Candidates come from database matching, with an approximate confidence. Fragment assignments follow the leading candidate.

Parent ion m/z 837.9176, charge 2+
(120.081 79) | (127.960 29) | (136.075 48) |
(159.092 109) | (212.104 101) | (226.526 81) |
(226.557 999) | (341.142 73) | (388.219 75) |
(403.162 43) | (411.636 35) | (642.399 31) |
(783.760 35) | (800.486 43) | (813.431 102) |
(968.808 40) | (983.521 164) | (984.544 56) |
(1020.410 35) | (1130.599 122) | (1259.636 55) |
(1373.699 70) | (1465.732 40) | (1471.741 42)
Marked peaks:
813.43,y6
983.52,y8
1130.60,y9
1259.64,y10
1373.70,y11
120.08,imm. F
136.08,imm. Y
Assignment: GFPNEFGIFLNYTR
ID confidence: fairly high
Mods: none; Elemental formula: C80H111N19O21; Monoisotopic mass: 1673.8202 Da; Precursor error: +0.3 ppm; Matched intensity: 26%; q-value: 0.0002; Order taken from the database: G1-P3, G7-I8, F9-R14

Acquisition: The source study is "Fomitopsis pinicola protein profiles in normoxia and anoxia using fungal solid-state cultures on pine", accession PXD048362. The biological material was derived from Fomitopsis pinicola. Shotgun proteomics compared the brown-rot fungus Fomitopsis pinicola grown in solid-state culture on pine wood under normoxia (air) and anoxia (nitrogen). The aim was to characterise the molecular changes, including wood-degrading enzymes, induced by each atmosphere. Proteins were cut into peptides with trypsin. MS/MS acquired on Orbitrap Exploris 480.